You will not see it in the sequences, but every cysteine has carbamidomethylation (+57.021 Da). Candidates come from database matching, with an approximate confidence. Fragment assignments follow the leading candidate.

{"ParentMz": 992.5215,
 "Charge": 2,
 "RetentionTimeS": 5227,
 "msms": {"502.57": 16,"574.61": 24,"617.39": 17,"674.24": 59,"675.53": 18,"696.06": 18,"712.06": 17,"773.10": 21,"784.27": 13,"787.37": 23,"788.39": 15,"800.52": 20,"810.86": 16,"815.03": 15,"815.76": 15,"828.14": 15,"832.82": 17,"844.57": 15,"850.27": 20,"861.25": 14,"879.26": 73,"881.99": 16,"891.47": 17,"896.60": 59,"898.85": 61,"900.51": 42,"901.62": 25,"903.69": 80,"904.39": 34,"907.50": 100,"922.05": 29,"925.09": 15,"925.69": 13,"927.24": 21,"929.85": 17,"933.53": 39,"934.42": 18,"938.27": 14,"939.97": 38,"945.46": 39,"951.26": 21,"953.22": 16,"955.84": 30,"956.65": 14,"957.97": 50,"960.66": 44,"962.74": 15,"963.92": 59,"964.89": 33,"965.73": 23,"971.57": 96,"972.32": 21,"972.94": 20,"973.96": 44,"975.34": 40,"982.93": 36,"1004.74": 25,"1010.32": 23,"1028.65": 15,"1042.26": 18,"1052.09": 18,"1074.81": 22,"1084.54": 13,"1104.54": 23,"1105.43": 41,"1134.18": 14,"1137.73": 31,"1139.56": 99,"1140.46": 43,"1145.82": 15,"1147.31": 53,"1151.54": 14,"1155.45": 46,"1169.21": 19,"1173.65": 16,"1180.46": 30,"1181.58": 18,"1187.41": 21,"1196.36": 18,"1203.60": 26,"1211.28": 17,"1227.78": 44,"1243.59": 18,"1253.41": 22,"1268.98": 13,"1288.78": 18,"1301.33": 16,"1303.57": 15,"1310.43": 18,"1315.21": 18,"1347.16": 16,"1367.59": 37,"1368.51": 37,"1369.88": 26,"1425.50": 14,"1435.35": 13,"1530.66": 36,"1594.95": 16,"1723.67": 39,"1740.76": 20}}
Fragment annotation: 674.24 = y6 | 787.37 = y7 | 900.51 = y8 | 971.57 = y9 | 1139.56 = y11 | 1367.59 = y13 | 1530.66 = y14 | 879.26 = y16++ | 907.50 = y17++ | 963.92 = y18++ | 617.39 = b6 | 1084.54 = b11 | 1310.43 = b13 | 1425.50 = b14 | 1740.76 = b17 | 828.14 = b8-NH3 | 788.39 = y7 isotope | 901.62 = y8 isotope | 1140.46 = y11 isotope | 1368.51 = y13 isotope
Peptide call: GLGPEYNNPAALIDTTLPK (99%)
Modified residues: none | Mass error: -1.4 ppm | Bond coverage: 12 of 18 | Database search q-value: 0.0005 | Residues the ladder does not order: P4-E5, P9-A10, T15-L17, P18-K19

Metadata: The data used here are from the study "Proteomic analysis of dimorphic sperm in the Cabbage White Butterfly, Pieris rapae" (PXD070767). Derived from Pieris rapae rapae. The study characterizes the sperm proteome of the Cabbage White butterfly, comparing fertilizing eupyrene sperm with anucleate apyrene sperm. Sperm morphs were separated by panning from wild-caught adult males, pooled three males per biological replicate (six per morph), and analyzed label-free with technical replicates. Recorded for this sample: health: wild-caught adult male. Digestion: trypsin. Instrument: Orbitrap Fusion Lumos, CID. The fragment scans are low resolution (about ±0.5 m/z).